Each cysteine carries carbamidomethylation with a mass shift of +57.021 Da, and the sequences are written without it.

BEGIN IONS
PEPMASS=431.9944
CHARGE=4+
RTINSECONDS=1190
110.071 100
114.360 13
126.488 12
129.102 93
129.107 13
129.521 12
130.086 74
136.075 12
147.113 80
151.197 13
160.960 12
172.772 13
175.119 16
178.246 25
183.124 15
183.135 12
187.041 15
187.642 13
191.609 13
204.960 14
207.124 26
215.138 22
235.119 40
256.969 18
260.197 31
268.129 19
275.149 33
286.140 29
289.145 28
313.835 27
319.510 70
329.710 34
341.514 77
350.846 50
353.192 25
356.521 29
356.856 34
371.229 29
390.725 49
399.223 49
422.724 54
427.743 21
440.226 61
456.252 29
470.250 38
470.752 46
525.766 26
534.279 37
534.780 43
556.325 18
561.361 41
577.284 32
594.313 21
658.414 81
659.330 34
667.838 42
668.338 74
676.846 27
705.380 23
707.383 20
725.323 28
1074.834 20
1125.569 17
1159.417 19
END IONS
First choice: [+26.0157]-RQEHKPHQPSTIIK
Estimated confidence: probable, 85%
Mass error: +0.2 ppm
Share of listed intensity explained: 62%
Backbone bonds with an ion: 10 of 13
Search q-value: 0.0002
Measured neutral mass: 1723.948 Da
Residues the ladder does not order: Q2-E3, P6-H7, S10-T11
Annotation: 147.113 y1, 260.197 y2, 561.361 y5, 658.414 y6, 329.710 y6^2, 183.124 b1, 440.226 b3, 577.284 b4, 289.145 b4^2, 705.380 b5, 353.192 b5^2, 470.250 b7^2, 313.835 b7^3, 534.279 b8^2, 356.521 b8^3, 676.846 b11^2, 129.102 y1-18, 130.086 y1-17, 525.766 b8-17^2, 667.838 b11-18^2, 668.338 b11-17^2, 207.124 internal-PH-28, 215.138 internal-TI, 235.119 internal-PH, 268.129 internal-PST-18, 286.140 internal-PST, 399.223 internal-PSTI, 110.071 H immonium, 356.856 b8^3 iso1, 470.752 b7^2 iso1, 534.780 b8^2 iso1

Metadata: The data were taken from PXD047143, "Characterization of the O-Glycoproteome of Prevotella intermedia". The sample was taken from Prevotella intermedia ATCC 25611 = DSM 20706. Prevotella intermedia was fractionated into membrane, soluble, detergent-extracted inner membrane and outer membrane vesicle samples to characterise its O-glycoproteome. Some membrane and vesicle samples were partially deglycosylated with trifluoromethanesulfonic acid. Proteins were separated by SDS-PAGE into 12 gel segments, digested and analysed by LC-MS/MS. Recorded for this sample: strain: ATCC 25611. Protease used: trypsin. Fragmentation was carried out by HCD, with Orbitrap Fusion Lumos as the instrument.